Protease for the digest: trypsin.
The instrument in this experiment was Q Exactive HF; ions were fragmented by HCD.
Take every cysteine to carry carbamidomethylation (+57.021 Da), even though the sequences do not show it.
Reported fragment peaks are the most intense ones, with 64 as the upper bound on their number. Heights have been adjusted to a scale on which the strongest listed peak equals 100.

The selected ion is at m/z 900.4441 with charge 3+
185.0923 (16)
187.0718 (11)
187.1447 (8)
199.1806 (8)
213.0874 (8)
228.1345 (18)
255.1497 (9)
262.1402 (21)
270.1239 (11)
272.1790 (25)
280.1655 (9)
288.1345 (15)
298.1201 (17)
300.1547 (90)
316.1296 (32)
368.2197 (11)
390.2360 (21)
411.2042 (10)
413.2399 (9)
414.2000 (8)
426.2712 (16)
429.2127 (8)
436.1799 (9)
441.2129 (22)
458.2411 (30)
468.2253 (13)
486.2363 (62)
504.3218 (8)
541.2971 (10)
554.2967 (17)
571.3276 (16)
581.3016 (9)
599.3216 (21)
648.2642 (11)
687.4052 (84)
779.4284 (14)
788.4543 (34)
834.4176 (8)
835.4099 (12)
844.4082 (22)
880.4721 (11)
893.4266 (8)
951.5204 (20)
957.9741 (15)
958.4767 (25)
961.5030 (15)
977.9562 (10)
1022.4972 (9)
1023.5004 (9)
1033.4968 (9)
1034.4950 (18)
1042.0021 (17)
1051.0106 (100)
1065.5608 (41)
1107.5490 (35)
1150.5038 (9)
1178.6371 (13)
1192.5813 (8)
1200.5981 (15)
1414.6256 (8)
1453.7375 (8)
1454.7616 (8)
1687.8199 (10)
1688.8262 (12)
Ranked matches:
- GLEWIGEINPDSSTINYTPSLKDK + a sodium ion in place of a proton (+21.982 Da) (site open)	90%
Measured neutral mass: 2698.310 Da
Peak annotations:
1051.0106	y19++
300.1547	b3
687.4052	y6
486.2363	b4
1065.5608	y9
1107.5490	y20++
788.4543	y7
316.1296	internal EW
458.2411	a4
958.4767	y17++ isotope
844.4082	y15++
262.1402	y2
390.2360	y3
599.3216	b5
951.5204	y8
228.1345	internal IN
1042.0021	y19-H2O++
298.1201	internal EW-H2O
185.0923	internal PS
571.3276	a5
426.2712	internal PSLK
957.9741	y17++
288.1345	internal EW-CO
1200.5981	y21++
1178.6371	y10
468.2253	b4-H2O
1688.8262	y15 isotope
835.4099	y15-H2O++
187.0718	internal GE
541.2971	internal PSLKD
411.2042	internal LEW-H2O
1687.8199	y15
1022.4972	y18++
413.2399	internal IGEI
414.2000	internal GEIN
429.2127	internal LEW